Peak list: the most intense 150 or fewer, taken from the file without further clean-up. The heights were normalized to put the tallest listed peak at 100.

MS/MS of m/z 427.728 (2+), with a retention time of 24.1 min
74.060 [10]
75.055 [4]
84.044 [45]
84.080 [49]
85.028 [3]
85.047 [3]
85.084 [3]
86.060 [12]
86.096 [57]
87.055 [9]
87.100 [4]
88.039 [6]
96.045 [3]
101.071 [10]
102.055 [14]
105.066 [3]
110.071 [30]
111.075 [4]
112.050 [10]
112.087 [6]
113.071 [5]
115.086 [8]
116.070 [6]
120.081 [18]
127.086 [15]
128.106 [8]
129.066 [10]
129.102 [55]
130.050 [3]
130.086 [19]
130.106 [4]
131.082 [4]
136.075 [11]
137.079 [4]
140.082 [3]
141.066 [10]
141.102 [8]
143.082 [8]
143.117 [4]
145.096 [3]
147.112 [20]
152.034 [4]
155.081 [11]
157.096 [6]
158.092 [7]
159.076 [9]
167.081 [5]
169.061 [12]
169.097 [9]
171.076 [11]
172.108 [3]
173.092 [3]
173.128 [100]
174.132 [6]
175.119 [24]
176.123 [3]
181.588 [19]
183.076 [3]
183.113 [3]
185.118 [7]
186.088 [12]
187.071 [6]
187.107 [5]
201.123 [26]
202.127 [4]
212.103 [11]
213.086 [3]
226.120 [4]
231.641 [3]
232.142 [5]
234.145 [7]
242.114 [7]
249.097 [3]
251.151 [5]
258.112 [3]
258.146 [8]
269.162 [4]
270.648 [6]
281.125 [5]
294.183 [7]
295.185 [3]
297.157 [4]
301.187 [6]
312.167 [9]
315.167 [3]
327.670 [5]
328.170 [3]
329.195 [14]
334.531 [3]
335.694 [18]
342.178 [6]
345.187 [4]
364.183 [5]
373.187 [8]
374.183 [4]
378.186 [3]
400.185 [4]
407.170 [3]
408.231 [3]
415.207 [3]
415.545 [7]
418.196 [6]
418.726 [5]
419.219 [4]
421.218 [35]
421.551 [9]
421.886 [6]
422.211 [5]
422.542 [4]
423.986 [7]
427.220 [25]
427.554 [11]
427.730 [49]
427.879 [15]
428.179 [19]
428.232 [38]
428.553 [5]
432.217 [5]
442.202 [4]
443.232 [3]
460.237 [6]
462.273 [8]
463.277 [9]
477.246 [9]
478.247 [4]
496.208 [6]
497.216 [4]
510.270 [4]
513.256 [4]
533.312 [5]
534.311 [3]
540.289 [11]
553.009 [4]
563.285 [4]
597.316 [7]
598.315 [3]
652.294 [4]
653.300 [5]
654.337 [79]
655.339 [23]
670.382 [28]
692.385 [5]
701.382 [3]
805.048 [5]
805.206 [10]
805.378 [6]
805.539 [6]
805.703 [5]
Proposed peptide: SIGGPNPGR
Estimated probability: 0.98
Alternatives: none found
PTMs: none | Calculated mass: 853.4406 Da | Cleavages seen: 7 of 8 | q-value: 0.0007 | Organism: Homo sapiens | Cleavage: one end was not made by the enzyme | Order taken from the database: S1-I2
Fragment matches:
175.12 → y1
232.14 → y2
329.20 → y3
443.23 → y4
540.29 → y5
270.65 → y5^2+
597.32 → y6
654.34 → y7
327.67 → y7^2+
201.12 → b2
258.15 → b3
315.17 → b4
158.09 → y1-NH3
312.17 → y3-NH3
183.11 → b2-H2O
297.16 → b4-H2O
173.13 → a2
418.73 → parent-H2O^2+
419.22 → parent-NH3^2+
427.73 → parent^2+
212.10 → internal GGP
86.10 → imm L/I
87.06 → imm N
112.09 → imm R-NH3
87.10 → imm L/I iso1
174.13 → a2 iso1
176.12 → y1 iso1
202.13 → b2 iso1
328.17 → y7^2+ iso1
428.23 → parent^2+ iso1
598.32 → y6 iso1
655.34 → y7 iso1

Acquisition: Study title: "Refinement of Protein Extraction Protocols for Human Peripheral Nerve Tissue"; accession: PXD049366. The sample comes from Homo sapiens. Sample details: material: sural nerve tissue, fresh frozen; extract: RIPA buffer then 8 M urea, Bullet Blender; dose: 4700 µg tissue. Protease for the digest: trypsin. Instrument = Orbitrap Eclipse; fragmentation = HCD.